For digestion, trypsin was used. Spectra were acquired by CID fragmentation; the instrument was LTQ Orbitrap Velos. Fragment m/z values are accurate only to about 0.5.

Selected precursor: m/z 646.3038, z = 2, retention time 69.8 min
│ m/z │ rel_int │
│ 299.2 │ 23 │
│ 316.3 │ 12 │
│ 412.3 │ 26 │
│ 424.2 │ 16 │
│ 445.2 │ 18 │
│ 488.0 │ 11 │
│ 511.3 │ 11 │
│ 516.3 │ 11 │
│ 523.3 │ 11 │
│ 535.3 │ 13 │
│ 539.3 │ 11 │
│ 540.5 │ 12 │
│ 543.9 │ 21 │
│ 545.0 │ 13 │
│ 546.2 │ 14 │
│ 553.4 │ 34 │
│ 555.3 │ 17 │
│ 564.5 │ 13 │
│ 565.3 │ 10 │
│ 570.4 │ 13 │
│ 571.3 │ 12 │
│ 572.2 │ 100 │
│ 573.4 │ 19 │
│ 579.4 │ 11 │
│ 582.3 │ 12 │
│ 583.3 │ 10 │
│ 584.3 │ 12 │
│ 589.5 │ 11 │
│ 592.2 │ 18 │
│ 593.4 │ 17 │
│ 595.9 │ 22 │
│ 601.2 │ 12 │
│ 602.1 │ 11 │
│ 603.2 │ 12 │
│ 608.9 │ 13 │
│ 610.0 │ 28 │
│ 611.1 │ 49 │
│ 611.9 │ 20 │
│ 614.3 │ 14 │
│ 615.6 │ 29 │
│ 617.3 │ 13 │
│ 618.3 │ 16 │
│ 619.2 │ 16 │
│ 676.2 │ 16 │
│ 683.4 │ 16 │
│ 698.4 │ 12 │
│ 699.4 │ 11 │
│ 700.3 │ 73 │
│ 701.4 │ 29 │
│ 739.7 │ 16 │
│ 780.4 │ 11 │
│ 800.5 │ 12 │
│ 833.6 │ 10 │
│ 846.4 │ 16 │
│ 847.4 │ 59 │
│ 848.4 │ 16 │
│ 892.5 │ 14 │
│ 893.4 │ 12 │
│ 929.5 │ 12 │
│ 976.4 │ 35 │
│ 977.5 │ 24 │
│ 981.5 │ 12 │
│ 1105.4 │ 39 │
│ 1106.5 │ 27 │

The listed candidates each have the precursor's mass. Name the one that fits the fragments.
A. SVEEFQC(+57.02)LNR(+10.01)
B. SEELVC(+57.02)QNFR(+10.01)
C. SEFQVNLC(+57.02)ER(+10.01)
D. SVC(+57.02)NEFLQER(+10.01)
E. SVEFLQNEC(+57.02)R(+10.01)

SVEEFQC(+57.02)LNR(+10.01), choice A. Matched b and y ions stand at 13 for A, 3 for B, 3 for C, 4 for D and 5 for E.

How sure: 99%
What each peak is: {"y2": 299.2, "b3": 316.3, "y3": 412.3, "y6++": 424.2, "b4": 445.2, "y8++": 553.4, "y4-NH3": 555.3, "y4": 572.2, "y4 isotope": 573.4, "b5": 592.2, "y5": 700.3, "y5 isotope": 701.4, "y6": 847.4, "y6 isotope": 848.4, "y7": 976.4, "y7 isotope": 977.5, "y8": 1105.4, "y8 isotope": 1106.5}